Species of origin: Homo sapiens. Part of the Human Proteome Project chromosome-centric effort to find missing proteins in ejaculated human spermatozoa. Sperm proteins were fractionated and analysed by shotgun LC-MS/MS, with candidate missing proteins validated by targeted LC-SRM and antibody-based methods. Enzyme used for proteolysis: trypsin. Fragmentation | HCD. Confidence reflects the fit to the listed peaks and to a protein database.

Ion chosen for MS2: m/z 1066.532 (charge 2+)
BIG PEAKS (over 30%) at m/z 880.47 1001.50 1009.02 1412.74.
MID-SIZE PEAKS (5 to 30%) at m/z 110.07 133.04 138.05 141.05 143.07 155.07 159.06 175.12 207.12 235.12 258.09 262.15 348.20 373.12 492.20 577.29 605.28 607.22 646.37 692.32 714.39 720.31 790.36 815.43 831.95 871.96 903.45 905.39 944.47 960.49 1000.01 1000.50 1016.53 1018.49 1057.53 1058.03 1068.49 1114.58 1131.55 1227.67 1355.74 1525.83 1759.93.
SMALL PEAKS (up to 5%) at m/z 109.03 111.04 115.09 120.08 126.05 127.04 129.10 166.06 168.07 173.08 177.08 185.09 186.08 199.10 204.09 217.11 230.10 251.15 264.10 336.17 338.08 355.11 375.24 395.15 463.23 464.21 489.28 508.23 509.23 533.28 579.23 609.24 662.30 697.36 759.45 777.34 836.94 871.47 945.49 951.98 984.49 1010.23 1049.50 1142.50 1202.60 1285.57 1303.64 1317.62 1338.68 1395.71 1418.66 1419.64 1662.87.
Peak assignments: 110.07 is H immonium | 133.04 is C(cam) immonium | 175.12 is y(1) | 185.09 is a(2) | 207.12 is internal PH-CO | 230.10 is internal PC(cam)-CO | 235.12 is internal PH | 251.15 is internal HL | 258.09 is internal PC(cam) | 262.15 is y(2) | 348.20 is internal PHL | 355.11 is b(3)-H2O | 373.12 is b(3) | 375.24 is y(3) | 489.28 is y(4) | 492.20 is internal PC(cam)PH | 508.23 is internal C(cam)PHL | 533.28 is internal PHLGQ | 579.23 is a(5) | 605.28 is internal PC(cam)PHL | 607.22 is b(5) | 646.37 is internal PHLGQI | 662.30 is internal PC(cam)PHLG | 692.32 is a(6) | 697.36 is y(6)-NH3 | 714.39 is y(6) | 720.31 is b(6) | 777.34 is b(7) | 815.43 is y(7) | 831.95 is y(15)^2 | 871.47 is y(16)-H2O^2 | 871.96 is y(16)-NH3^2 | 880.47 is y(16)^2 | 905.39 is b(8) | 944.47 is y(8) | 951.98 is y(17)-NH3^2 | 960.49 is y(17)^2 | 984.49 is y(9)-NH3 | 1000.01 is y(18)-H2O^2 | 1000.50 is y(18)-NH3^2 | 1001.50 is y(9) | 1009.02 is y(18)^2 | 1018.49 is b(9) | 1057.53 is precursor-H2O^2 | 1058.03 is precursor-NH3^2 | 1114.58 is y(10) | 1131.55 is b(10) | 1227.67 is y(11) | 1317.62 is b(12) | 1338.68 is y(12)-NH3 | 1355.74 is y(12) | 1395.71 is y(13)-NH3 | 1412.74 is y(13) | 1418.66 is b(13) | 1525.83 is y(14) | 1662.87 is y(15) | 1759.93 is y(16)
Proposed sequence: DPC(cam)PHLGQILGETPQNLSR (prob. 99%)
PTMs: carbamidomethylation on C3; Molecular formula: C90H146N28O30S; Theoretical neutral mass: 2131.0480 Da; Share of listed intensity explained: 81%; Backbone bonds with an ion: 17 of 18; Observed mass: 2131.049 Da; Order not shown by the fragments: P14-Q15